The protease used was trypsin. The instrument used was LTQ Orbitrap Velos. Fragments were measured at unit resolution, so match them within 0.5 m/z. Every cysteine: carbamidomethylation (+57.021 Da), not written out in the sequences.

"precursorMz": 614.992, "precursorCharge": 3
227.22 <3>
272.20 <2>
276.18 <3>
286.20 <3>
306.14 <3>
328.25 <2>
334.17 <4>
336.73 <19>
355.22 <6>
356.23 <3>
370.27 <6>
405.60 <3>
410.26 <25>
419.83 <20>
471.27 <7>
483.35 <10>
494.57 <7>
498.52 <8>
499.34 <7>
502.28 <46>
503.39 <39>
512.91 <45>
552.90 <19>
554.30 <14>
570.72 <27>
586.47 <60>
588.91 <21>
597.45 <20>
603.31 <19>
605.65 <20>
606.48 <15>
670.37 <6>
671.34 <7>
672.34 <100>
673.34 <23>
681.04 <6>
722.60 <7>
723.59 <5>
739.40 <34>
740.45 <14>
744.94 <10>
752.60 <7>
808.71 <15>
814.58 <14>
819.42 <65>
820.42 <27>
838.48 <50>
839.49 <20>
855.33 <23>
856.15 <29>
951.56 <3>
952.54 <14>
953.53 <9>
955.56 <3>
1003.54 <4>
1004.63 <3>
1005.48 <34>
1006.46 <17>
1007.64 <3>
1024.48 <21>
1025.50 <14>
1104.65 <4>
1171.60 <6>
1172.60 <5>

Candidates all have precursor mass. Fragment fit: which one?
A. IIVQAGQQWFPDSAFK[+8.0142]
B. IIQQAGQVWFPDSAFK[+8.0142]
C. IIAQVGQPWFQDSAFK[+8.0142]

B, i.e. IIQQAGQVWFPDSAFK[+8.0142].

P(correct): 99%
Peaks accounted for:
672.34 → y6
819.42 → y7
586.47 → b10++
838.48 → b8
512.91 → b9++
1005.48 → y8
739.40 → b7
820.42 → y7 M+1
410.26 → y7++
673.34 → y6 M+1
1024.48 → b9
839.49 → b8 M+1
419.83 → b8++
336.73 → y6++
552.90 → y9++
1006.46 → y8 M+1
808.71 → y14++
554.30 → b5
1025.50 → b9 M+1
740.45 → b7 M+1
744.94 → y13++
483.35 → b4
681.04 → y12++
1171.60 → b10
1172.60 → b10 M+1
1104.65 → y9
227.22 → b2